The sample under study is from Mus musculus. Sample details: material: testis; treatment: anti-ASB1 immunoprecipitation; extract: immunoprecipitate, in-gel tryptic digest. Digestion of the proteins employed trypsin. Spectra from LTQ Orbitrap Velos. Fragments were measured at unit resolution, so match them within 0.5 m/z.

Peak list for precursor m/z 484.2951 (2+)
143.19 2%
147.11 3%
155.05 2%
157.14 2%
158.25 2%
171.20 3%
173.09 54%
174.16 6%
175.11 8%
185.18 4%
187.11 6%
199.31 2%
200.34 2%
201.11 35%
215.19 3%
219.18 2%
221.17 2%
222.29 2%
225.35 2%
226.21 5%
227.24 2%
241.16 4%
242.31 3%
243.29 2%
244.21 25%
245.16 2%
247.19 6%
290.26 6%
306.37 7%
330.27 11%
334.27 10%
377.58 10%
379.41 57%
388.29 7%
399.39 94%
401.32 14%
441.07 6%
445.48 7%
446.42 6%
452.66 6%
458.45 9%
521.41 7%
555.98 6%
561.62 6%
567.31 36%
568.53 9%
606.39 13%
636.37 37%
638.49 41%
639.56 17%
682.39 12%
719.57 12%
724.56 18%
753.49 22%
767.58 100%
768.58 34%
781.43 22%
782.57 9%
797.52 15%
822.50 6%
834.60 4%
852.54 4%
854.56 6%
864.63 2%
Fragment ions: 147.11 (y1); 244.21 (y2); 567.31 (y5); 638.49 (y6); 767.58 (y7); 201.11 (b2); 330.27 (b3); 401.32 (b4); 724.56 (b7); 226.21 (y2-18); 173.09 (a2); 639.56 (y6 iso1); 768.58 (y7 iso1)
Best match: SLEAPIIPK (high, 99%)
Elemental formula: C45H78N10O13
Monoisotopic mass: 966.5750 Da
Mass error: +0.7 ppm
Bonds covered: 5 of 8
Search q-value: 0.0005
Organism: Mus musculus
Measured neutral mass: 966.576 Da